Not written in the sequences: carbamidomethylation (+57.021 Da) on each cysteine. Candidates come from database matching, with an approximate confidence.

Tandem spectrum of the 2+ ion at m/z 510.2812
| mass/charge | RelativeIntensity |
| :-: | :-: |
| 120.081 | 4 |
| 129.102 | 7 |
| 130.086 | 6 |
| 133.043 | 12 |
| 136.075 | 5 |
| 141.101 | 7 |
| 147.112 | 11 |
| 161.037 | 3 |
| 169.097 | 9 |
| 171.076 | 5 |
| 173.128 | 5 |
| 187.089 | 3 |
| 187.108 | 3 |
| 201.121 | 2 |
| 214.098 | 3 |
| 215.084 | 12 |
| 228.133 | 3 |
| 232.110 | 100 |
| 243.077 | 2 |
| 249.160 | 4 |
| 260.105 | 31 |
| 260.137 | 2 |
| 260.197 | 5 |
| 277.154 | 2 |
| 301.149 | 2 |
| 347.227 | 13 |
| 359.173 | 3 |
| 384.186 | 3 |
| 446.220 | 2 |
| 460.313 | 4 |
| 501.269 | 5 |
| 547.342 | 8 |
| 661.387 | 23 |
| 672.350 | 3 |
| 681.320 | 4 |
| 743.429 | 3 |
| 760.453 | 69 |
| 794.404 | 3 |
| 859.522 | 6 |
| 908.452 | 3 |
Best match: CVVNSISLK (99%)
Precursor error: -0.3 ppm; Explained intensity: 79%; Bonds covered: 8 of 8; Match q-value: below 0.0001; Stretches of unproven order: none
Fragment annotation: 232.11 is a2, 760.45 is y7, 260.11 is b2, 661.39 is y6, 347.23 is y3, 133.04 is a1, 147.11 is y1, 547.34 is y5, 129.10 is y1-H2O, 859.52 is y8, 130.09 is y1-NH3, 501.27 is p-H2O^2, 173.13 is int. SI-CO, 260.20 is y2, 460.31 is y4, 359.17 is b3, 743.43 is y7-NH3, 301.15 is int. VNS, 201.12 is int. SI

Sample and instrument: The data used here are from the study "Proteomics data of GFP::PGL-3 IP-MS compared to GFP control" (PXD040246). Sample origin: Caenorhabditis elegans. Sample conditions: material: embryos; treatment: heat stress (26 °C); extract: GFP-Trap immunoprecipitation. Digestion: trypsin. Mass spectrometer Orbitrap Exploris 480, fragmentation HCD.